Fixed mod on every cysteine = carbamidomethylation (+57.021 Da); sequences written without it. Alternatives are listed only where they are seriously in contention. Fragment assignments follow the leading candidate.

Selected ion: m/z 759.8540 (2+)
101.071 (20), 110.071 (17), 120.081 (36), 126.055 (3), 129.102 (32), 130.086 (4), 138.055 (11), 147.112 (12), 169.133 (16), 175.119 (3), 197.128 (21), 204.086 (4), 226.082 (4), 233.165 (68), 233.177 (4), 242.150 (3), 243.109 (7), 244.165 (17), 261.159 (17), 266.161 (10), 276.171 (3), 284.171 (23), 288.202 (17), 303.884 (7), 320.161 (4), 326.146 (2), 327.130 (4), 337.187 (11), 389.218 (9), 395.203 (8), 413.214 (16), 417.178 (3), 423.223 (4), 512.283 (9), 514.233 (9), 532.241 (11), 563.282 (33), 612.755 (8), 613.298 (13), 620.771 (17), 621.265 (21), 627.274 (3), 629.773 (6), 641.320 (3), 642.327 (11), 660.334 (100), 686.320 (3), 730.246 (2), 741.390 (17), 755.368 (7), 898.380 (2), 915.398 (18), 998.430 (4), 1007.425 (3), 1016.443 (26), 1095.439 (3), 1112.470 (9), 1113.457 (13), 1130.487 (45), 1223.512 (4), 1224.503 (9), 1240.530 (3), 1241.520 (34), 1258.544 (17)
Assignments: y1 147.11, y2 284.17, y3 413.21, y4 512.28, y5 641.32, y6 755.37, y7 915.40, y8 1016.44, y9 1130.49, y10 1258.54, y10^2+ 629.77, y11^2+ 686.32, b2 261.16, b3 389.22, b8 1007.43, y1-H2O 129.10, y1-NH3 130.09, y2-H2O 266.16, y3-H2O 395.20, y7-NH3 898.38, y8-H2O 998.43, y9-H2O 1112.47, y9-NH3 1113.46, y10-H2O 1240.53, y10-NH3 1241.52, y10-H2O^2+ 620.77, y10-NH3^2+ 621.27, a2 233.17, int. IQ 242.15, int. QN 243.11, immonium Q 101.07, immonium H 110.07, immonium F 120.08
Candidates, best first:
#1 FIQNTCNEVEHK [99%]
PTMs: only the fixed ones; Formula: C64H99N19O22S; Calculated monoisotopic mass: 1517.6933 Da; Precursor mass error: +0.1 ppm; Bonds covered: 11 of 11; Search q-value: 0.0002; Protein match: Nesprin-2 (SYNE2, Q8WXH0); Residues: 2930-2941; Protein's organism: Homo sapiens; Precursor neutral mass: 1517.693 Da

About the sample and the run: The sample was taken from Homo sapiens. The protease used was trypsin. Instrument used: Q Exactive. Fragmentation used: HCD.